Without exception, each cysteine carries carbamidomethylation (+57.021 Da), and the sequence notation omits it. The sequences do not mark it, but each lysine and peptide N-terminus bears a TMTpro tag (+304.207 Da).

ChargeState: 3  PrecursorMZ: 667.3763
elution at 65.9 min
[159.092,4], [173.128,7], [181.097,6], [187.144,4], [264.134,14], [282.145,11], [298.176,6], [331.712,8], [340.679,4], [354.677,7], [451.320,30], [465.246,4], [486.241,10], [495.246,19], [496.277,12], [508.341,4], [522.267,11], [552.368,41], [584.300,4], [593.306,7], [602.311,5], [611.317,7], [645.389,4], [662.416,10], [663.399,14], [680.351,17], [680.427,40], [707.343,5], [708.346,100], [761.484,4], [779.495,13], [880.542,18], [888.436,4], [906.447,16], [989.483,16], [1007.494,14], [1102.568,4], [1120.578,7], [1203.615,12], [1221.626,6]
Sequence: CGWPTTITVQTK (99%)
Modified residues: only the fixed ones
Monoisotopic mass: 1999.1058 Da
Precursor mass error: +0.6 ppm
Backbone bonds with an ion: 10 of 11
Taxon: Mus musculus
Neutral mass: 1999.107 Da
Order taken from the database: P4-T5
Fragment ions: 451.320 is y1; 552.368 is y2; 680.427 is y3; 779.495 is y4; 880.542 is y5; 465.246 is b1; 522.267 is b2; 708.346 is b3; 906.447 is b5; 1007.494 is b6; 1120.578 is b7; 1221.626 is b8; 662.416 is y3-H2O; 663.399 is y3-NH3; 331.712 is y3-H2O++; 761.484 is y4-H2O; 888.436 is b5-H2O; 989.483 is b6-H2O; 1102.568 is b7-H2O; 1203.615 is b8-H2O; 680.351 is a3; 159.092 is imm(W)

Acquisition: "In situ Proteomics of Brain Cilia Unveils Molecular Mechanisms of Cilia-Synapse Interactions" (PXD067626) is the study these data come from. The sample was sourced from Mus musculus. The proteins were cleaved with trypsin. Precursors were fragmented using HCD.